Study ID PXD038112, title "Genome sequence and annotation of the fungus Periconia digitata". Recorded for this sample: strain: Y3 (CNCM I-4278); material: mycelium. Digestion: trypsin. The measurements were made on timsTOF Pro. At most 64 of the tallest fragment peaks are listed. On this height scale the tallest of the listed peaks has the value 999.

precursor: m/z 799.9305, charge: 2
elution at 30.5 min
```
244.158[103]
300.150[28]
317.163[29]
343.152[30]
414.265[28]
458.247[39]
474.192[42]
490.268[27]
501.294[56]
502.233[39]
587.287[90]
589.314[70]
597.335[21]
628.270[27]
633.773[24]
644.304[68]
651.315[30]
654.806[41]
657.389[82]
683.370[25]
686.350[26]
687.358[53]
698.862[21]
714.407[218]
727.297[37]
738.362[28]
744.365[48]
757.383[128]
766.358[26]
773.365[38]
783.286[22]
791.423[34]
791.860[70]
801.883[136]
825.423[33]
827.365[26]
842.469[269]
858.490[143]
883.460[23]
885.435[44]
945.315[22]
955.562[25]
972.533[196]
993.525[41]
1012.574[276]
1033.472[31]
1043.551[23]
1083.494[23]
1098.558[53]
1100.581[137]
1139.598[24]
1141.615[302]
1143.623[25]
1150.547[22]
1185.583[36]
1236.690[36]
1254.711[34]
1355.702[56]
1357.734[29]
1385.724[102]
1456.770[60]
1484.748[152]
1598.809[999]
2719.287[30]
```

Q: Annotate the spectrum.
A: y4 (414.265); y5 (501.294); y7 (657.389); y8 (714.407); y9 (842.469); y10 (955.562); y11 (1012.574); y12 (1141.615); y13 (1254.711); y14 (1385.724); y15 (1456.770); b5 (458.247); b6 (587.287); b7 (644.304); b8 (757.383); b9 (885.435); b12 (1098.558); b13 (1185.583); b15 (1355.702); y13-H2O (1236.690); parent-NH3 2+ (791.423)

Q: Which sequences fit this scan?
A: AAAMLEGLQGGVSAVPK (99%)

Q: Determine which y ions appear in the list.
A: y4, y5, y7, y8, y9, y10, y11, y12, y13, y14 and y15.